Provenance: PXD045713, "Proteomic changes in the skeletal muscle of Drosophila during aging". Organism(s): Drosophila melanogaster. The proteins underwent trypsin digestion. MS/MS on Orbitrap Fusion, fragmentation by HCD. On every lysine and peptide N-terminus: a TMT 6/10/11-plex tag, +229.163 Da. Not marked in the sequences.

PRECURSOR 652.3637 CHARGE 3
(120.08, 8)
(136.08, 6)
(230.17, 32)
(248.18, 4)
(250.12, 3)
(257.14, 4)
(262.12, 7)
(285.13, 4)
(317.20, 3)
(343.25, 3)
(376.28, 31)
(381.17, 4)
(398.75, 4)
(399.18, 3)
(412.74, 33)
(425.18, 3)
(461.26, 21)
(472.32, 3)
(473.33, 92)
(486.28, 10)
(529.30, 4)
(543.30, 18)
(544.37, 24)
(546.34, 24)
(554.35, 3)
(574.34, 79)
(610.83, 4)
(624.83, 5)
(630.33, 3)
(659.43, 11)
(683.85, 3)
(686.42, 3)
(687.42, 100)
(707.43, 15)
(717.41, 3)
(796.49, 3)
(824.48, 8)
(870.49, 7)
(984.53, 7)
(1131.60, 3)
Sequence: SSGIIHFNYYAPK
Conf.: very high
PTMs: only the fixed ones | Chemical formula: C87[13C]8H141N19[15N]2O23 | Theoretical neutral mass: 1954.0718 Da | Precursor error: -1.3 ppm | Explained intensity: 93% | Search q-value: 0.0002 | Protein: RH19679p (COX7B, Q9VVG5) | Position in protein: 75-87 | Species: Drosophila melanogaster | Order not shown by the fragments: S2-G3
Peak identities: 376.28 y1 +K, 473.33 y2 +P, 544.37 y3 +A, 707.43 y4 +Y, 870.49 y5 +Y, 984.53 y6 +N, 1131.60 y7 +F, 317.20 b1 +S, 461.26 b3 +SG, 574.34 b4 +I, 687.42 b5 +I, 824.48 b6 +H, 412.74 b6²⁺, 486.28 b7²⁺ +F, 543.30 b8²⁺ +N, 624.83 b9²⁺ +Y, 546.34 a4, 659.43 a5, 796.49 a6, 257.14 HF-CO internal, 262.12 FN internal, 285.13 HF internal, 399.18 HFN internal, 425.18 FNY internal, 120.08 imm F, 136.08 imm Y, 230.17 intact tag